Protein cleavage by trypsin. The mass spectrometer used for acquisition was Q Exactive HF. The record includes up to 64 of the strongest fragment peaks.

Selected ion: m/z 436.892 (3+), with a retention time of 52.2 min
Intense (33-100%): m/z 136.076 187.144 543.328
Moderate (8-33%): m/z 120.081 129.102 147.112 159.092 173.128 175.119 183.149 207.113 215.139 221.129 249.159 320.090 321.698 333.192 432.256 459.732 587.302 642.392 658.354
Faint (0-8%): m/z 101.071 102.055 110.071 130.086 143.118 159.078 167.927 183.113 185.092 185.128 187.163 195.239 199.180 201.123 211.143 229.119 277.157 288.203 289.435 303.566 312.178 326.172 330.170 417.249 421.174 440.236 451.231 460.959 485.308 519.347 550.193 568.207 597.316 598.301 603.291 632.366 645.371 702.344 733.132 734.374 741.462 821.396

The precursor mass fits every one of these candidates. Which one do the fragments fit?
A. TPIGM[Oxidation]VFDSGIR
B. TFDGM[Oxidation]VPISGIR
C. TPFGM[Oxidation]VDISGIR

Answer B: TFDGM[Oxidation]VPISGIR. Matched b and y ions stand at 3 for A, 8 for B and 3 for C.

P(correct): 0.99
Marked peaks: 642.392 [y_6], 120.081 [imm. F], 432.256 [y_4], 175.119 [y_1], 221.129 [a_2], 320.090 [int DGM[Oxidation]], 321.698 [y_6^2], 288.203 [y_2], 741.462 [y_7], 550.193 [b_5-H2O], 568.207 [b_5], 421.174 [b_4]